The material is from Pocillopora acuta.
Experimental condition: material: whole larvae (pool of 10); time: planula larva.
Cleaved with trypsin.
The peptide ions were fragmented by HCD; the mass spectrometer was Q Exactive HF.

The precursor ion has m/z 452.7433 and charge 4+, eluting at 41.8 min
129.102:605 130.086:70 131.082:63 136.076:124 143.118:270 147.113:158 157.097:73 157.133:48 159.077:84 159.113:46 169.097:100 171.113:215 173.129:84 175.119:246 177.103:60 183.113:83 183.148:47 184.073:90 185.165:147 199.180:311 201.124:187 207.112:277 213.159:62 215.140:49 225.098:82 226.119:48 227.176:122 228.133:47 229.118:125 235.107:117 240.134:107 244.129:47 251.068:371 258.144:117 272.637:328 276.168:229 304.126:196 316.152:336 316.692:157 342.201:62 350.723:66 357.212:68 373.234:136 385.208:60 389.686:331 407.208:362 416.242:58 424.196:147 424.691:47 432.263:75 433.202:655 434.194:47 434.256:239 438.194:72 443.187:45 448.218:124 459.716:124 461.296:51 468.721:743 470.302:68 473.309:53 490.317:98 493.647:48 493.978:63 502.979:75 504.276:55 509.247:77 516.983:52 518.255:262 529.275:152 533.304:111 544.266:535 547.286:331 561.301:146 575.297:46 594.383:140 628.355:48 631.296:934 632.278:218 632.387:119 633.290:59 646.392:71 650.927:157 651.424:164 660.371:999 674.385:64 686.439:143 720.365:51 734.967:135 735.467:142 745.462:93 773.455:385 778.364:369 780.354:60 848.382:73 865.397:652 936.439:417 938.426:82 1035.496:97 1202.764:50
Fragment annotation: a2 129.102, int(AS-CO) 131.082, int(VA-CO) 143.118, b2 157.097, int(AS) 159.077, int(VA) 171.113, y1 175.119, int(IV-CO) 185.165, int(II-CO) 199.180, int(DI-CO) 201.124, int(SF-CO) 207.112, int(IV) 213.159, int(SH) 225.098, int(II) 227.176, int(DI) 229.118, int(SF) 235.107, int(VAS-H2O) 240.134, int(KD) 244.129, int(VAS) 258.144, y4²⁺ 272.637, y2 276.168, y5²⁺ 316.152, int(DII) 342.201, int(KDI) 357.212, y6²⁺ 389.686, y3 407.208, y7-H2O²⁺ 424.196, y7-NH3²⁺ 424.691, b4 432.263, y7²⁺ 433.202, int(GFKD) 448.218, y8-H2O²⁺ 459.716, y8²⁺ 468.721, y9-H2O²⁺ 509.247, y9²⁺ 518.255, b5-H2O 529.275, y4 544.266, b5 547.286, y5 631.296, b6 660.371, a7 745.462, b7 773.455, y6 778.364, y7 865.397, y8 936.439, y9 1035.496
Leading candidate: VGFKDIIVASFSHMTR (99%)
Chemical formula: C82H130N22O22S
Mass error: -0.5 ppm
Explained intensity: 70%
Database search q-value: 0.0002
Residues whose order the peaks leave open: V1-G2, F3-K4